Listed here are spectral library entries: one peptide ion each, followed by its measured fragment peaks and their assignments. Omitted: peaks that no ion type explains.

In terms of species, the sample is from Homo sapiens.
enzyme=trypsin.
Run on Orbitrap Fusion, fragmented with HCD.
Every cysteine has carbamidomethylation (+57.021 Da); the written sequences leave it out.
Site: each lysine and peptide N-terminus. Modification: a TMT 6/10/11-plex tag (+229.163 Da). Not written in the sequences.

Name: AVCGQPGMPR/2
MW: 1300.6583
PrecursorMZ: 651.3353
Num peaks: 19
155.081 106 int(PG)
175.119 170 y1
230.170 999 cleaved tag
255.144 489 y2-17
272.171 146 y2
273.212 206 a1
301.207 361 b1
400.276 182 b2
540.258 132 y5-17
557.287 212 y5
560.305 170 b3
617.322 112 b4
717.388 168 a5
742.359 134 y7
745.385 541 b5
899.468 253 b7
902.385 181 y8
1001.458 198 y9
1030.501 100 b8
Reliability: 99%

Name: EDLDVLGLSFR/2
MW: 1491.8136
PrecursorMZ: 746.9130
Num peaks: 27
120.081 290 immonium F
158.092 135 y1-17
175.118 420 y1
207.112 141 int(SF-28)
230.169 550 cleaved tag
235.107 97 int(SF)
305.159 164 y2-17
322.184 95 y2
331.217 114 a1
344.142 60 int(DLD)
359.211 212 b1
392.192 112 y3-17
409.221 65 y3
474.240 462 b2
579.323 122 y5
587.320 79 b3
692.402 120 y6
702.349 999 b4
737.906 84 prec-18^2
773.417 66 a5
791.476 654 y7
801.417 431 b5
906.502 141 y8
914.504 200 b6
971.520 367 b7
1019.583 343 y9
1134.615 159 y10
Reliability: 99%

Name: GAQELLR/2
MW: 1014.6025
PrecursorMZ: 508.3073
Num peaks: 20
158.092 176 y1-17
175.118 999 y1
230.169 351 cleaved tag
258.108 63 int(QE)
271.175 172 y2-17
288.202 69 y2
330.233 106 a2
358.228 210 b2
371.193 70 int(QEL)
401.285 152 y3
458.291 47 a3
486.286 298 b3
499.796 68 prec-17^2
530.329 40 y4
587.334 141 a4
598.301 35 b4-17
615.327 895 b4
658.385 153 y5
700.412 118 a5
728.413 454 b5
Reliability: 98%

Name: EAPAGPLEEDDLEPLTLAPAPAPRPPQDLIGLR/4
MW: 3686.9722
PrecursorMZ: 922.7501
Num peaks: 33
141.101 69 int(AP-28)
169.096 89 int(AP)
175.118 219 y1
183.148 261 int(PL-28)
211.143 170 int(PL)
215.138 67 int(LT)
230.169 124 cleaved tag
294.180 164 int(PLT-18)
312.191 198 int(PLT)
340.187 74 int(PLE)
359.211 126 b1
430.248 301 b2
570.341 62 a4
571.391 319 y5
598.338 322 b4
655.358 775 b5
715.414 107 y13^2
799.460 759 y15^2
834.979 286 y16^2
837.499 92 a7
865.497 303 b7
891.522 161 y17^2
942.047 182 y18^2
994.536 186 b8
1008.583 125 y9
1047.117 999 y20^2
1111.639 139 y21^2
1244.708 72 y11-17
1353.633 245 b11
1412.801 73 y13-17
1466.723 63 b12
1580.890 129 y15-17
1595.759 159 b13
Reliability: 99%